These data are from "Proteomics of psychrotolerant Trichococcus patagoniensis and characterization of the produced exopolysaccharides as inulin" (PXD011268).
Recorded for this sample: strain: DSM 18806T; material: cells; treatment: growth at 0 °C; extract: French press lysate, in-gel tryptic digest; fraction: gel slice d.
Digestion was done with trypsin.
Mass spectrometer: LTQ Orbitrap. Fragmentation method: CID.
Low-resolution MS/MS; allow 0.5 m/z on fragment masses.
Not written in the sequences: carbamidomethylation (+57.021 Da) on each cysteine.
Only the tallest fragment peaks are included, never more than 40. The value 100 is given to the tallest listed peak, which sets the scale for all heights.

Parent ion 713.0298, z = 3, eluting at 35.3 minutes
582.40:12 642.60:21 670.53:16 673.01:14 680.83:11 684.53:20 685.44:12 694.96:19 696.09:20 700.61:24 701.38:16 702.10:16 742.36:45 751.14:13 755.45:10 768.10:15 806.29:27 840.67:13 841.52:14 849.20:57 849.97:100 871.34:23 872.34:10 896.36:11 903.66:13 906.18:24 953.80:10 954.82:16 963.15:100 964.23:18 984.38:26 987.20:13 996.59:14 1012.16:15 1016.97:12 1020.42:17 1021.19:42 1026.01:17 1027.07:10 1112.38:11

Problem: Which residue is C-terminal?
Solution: Lysine, written K.

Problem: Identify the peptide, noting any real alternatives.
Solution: PDNLSQIKEQLECHLGQK
Match probability: 99%
Not ruled out: none

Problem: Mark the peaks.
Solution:
y5 582.40
y6 742.36
y7 871.34
y8 984.38
y9 1112.38
y14++ 849.20
y15++ 906.18
y16++ 963.15
y17++ 1020.42
b8 896.36
b15++ 903.66
y7 13C 872.34

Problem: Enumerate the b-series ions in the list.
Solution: b8 and b15.

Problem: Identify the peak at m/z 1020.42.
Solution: Ion: y17++. m/z: 1020.42. Corresponds to the last 17 residues (DNLSQIKEQLECHLGQK), charge 2+.